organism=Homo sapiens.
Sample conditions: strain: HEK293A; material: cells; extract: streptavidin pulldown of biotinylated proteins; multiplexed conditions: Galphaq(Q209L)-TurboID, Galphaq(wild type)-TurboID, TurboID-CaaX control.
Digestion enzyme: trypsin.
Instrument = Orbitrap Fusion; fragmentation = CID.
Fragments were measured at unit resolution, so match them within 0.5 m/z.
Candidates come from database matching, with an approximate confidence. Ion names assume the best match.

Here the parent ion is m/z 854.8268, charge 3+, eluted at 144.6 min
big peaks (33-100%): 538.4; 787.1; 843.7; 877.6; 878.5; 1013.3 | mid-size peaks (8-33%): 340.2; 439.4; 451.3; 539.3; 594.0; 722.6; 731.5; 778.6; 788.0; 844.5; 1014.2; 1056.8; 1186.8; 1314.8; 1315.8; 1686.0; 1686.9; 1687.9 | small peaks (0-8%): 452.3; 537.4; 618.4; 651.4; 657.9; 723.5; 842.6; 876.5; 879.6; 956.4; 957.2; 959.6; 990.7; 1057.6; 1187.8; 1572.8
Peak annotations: 451.3 -> y(1), 538.4 -> y(2), 651.4 -> y(3), 877.6 -> y(5), 439.4 -> y(5)^2+, 990.7 -> y(6), 618.4 -> b(3), 731.5 -> b(4), 959.6 -> b(6), 537.4 -> b(7)^2+, 1186.8 -> b(8), 594.0 -> b(8)^2+, 1314.8 -> b(9), 657.9 -> b(9)^2+, 722.6 -> b(10)^2+, 1572.8 -> b(11), 787.1 -> b(11)^2+, 1686.0 -> b(12), 843.7 -> b(12)^2+, 956.4 -> b(14)^2+, 1013.3 -> b(15)^2+, 1056.8 -> b(16)^2+, 452.3 -> y(1) M+1, 539.3 -> y(2) M+1, 878.5 -> y(5) M+1, 1187.8 -> b(8) M+1, 1315.8 -> b(9) M+1, 1686.9 -> b(12) M+1
Sequence: [TMTpro]-EAIILDNLQEELPEISK[TMTpro]
Posterior probability: 99%
Mods: a TMTpro tag on the N-terminus and a TMTpro tag on K17; Formula: C102[13C]14H194N22[15N]4O37; Precursor error: +5.3 ppm; Share of listed intensity explained: 85%; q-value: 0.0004; Source protein: Nesprin-2 (SYNE2, Q8WXH0); Location: 3481-3497; Protein's organism: Homo sapiens; Precursor neutral mass: 2561.459 Da; Order taken from the database: E1-I3, L5-D6, P13-E14